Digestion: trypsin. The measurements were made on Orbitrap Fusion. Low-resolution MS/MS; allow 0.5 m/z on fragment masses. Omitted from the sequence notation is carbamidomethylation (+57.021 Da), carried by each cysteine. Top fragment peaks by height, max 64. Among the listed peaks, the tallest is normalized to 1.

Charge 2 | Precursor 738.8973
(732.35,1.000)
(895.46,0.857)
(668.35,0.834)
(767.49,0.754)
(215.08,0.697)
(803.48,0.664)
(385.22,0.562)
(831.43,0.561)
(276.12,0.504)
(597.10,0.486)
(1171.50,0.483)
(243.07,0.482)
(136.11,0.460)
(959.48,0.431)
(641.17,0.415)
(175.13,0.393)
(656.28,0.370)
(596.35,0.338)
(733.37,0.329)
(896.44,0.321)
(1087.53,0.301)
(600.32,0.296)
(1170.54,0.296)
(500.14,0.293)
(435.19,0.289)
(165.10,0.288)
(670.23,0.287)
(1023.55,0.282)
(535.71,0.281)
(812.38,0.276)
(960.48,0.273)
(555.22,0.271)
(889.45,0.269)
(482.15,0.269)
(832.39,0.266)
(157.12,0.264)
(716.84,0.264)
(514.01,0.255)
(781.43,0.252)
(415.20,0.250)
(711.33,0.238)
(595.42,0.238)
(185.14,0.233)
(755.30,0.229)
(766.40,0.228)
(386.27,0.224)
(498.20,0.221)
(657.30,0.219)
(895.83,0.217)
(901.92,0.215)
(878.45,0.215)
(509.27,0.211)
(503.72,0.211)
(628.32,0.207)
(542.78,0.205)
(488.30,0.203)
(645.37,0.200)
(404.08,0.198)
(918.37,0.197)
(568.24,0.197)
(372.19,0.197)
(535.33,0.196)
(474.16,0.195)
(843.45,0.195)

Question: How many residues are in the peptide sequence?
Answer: The peptide is 12 residues long.

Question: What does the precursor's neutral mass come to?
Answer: 1475.780 Da, from (m/z − 1.00728) × 2.

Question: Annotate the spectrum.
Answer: 175.13 is y1 | 385.22 is y3 | 498.20 is y4 | 645.37 is y5 | 732.35 is y6 | 831.43 is y7 | 959.48 is y8 | 1087.53 is y9 | 243.07 is b2 | 157.12 is y1-H2O | 372.19 is b3-H2O | 500.14 is b4-H2O | 1171.50 is b10-H2O | 215.08 is a2 | 628.32 is y5-NH3 or b5-H2O | 733.37 is y6 M+1 | 960.48 is y8 M+1

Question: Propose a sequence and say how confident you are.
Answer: EIFQQVSM(+15.99)LPLR
Match confidence: 0.99

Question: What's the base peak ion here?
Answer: The peak at m/z 732.35 is assigned to y6, which represents the last 6 residues (SMLPLR), charge 1+.

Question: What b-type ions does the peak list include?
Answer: b2.